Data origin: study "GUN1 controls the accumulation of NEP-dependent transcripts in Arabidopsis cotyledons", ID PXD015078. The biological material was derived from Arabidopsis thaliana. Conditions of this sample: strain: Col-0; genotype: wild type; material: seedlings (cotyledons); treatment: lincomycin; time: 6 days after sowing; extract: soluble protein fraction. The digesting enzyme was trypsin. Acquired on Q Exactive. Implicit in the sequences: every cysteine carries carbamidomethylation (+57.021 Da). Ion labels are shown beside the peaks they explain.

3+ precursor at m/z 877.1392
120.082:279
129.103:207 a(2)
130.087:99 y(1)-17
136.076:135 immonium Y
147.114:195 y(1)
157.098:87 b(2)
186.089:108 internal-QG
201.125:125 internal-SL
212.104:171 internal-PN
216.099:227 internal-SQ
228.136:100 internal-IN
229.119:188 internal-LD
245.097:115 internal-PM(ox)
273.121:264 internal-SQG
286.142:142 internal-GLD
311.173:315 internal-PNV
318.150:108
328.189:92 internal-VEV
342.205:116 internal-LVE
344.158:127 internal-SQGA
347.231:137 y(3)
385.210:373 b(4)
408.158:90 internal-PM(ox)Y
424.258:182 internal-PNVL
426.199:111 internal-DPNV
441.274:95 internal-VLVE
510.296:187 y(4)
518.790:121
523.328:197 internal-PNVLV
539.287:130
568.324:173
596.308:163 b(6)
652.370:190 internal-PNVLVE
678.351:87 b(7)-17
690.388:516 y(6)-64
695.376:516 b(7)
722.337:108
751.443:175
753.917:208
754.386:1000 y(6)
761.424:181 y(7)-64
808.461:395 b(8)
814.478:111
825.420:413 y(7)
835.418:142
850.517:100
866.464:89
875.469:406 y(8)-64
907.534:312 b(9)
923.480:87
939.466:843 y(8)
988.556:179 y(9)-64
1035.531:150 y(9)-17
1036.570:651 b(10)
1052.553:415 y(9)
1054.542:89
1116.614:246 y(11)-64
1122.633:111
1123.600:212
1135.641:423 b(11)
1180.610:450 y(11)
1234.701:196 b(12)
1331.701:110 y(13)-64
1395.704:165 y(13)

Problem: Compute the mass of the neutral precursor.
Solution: Taking the proton mass 1.00728 off the m/z and then multiplying by 3 gives 2628.396 Da.

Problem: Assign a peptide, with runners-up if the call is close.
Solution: VGLDPNVLVEVVSQGAINAPM(ox)YSLK (confident, 99%)

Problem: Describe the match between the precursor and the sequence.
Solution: The calculated m/z equals 877.1350; accordingly, the error equals +4.7 ppm.

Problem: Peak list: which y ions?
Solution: y1, y3, y4, y6, y7, y8, y9, y11 and y13.

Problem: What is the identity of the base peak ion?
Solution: At m/z 754.386: y(6), corresponding to the last 6 residues (PMYSLK), charge 1+.

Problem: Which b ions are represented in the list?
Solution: b2, b4, b6, b7, b8, b9, b10, b11 and b12.